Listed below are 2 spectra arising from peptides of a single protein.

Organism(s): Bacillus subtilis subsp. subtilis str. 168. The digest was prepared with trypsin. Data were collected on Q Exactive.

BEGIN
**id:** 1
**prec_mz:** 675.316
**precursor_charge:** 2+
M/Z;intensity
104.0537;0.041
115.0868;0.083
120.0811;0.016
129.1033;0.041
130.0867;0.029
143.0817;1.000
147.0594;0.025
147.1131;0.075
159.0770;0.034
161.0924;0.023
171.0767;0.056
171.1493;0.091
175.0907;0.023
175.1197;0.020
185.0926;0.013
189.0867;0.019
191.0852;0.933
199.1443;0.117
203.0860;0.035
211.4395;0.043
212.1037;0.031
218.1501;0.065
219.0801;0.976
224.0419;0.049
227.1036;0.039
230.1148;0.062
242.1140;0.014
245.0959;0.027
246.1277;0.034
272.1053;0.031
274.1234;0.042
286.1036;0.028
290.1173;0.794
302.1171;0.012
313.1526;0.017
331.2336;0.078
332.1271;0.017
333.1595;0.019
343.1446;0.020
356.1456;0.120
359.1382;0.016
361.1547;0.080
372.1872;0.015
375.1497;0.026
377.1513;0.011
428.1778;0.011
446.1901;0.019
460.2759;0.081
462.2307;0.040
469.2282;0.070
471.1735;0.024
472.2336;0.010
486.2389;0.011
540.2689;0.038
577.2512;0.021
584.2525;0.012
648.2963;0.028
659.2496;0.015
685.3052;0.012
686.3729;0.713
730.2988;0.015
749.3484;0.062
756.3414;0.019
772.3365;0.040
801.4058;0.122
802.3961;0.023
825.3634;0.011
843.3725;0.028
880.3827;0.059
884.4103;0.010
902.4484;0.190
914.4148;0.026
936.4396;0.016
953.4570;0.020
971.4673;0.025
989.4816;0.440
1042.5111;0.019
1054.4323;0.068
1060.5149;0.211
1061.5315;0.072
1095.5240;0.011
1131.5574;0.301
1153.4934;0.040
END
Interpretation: SMAASTDPEELAK (firm)
Assigned peaks:
* 104.0537 = imm(M)
* 115.0868 = int AA-CO
* 129.1033 = y_1-H2O
* 130.0867 = y_1-NH3
* 143.0817 = int AA
* 147.1131 = y_1
* 159.0770 = int AS
* 161.0924 = int ST-CO
* 171.0767 = int ST-H2O
* 175.0907 = int MA-CO
* 189.0867 = int ST
* 191.0852 = a_2
* 203.0860 = int MA
* 212.1037 = int AAS-H2O
* 218.1501 = y_2
* 219.0801 = b_2
* 227.1036 = int PE
* 230.1148 = int AAS
* 272.1053 = b_3-H2O
* 274.1234 = int MAA
* 290.1173 = b_3
* 331.2336 = y_3
* 333.1595 = a_4
* 343.1446 = b_4-H2O
* 356.1456 = int PEE
* 361.1547 = b_4
* 375.1497 = int ASTD
* 460.2759 = y_4
* 469.2282 = int PEEL
* 471.1735 = int DPEE
* 486.2389 = y_9-H2O^2
* 540.2689 = int PEELA
* 686.3729 = y_6
* 801.4058 = y_7
* 902.4484 = y_8
* 971.4673 = y_9-H2O
* 989.4816 = y_9
* 1042.5111 = y_10-H2O
* 1060.5149 = y_10
* 1131.5574 = y_11

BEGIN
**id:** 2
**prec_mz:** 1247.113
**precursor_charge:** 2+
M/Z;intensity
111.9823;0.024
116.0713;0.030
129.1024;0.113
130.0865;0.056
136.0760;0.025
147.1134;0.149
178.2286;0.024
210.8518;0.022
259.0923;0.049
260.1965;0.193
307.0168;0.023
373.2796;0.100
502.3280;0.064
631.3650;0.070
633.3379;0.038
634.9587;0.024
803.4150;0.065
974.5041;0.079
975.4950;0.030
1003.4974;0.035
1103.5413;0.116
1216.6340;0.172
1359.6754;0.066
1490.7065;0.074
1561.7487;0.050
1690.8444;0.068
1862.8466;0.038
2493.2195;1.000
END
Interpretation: RYLAENNIEIE[Methyl]MAEGDEELLK (good)
Assigned peaks:
* 129.1024 = y_1-H2O
* 130.0865 = y_1-NH3
* 136.0760 = imm(Y)
* 147.1134 = y_1
* 259.0923 = int EE
* 260.1965 = y_2
* 373.2796 = y_3
* 502.3280 = y_4
* 631.3650 = y_5
* 633.3379 = b_5
* 803.4150 = y_7
* 974.5041 = b_8
* 1003.4974 = y_9
* 1103.5413 = b_9
* 1216.6340 = b_10
* 1359.6754 = b_11
* 1490.7065 = b_12
* 1561.7487 = b_13
* 1862.8466 = b_16
* 2493.2195 = precursor

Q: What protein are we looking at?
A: Aryl-phospho-beta-D-glucosidase BglH (bglH, P40740).

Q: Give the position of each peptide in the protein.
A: RYLAENNIEIEMAEGDEELLK (275-295), SMAASTDPEELAK (309-321).

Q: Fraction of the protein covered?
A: 7% coverage, from 34 of 469 residues.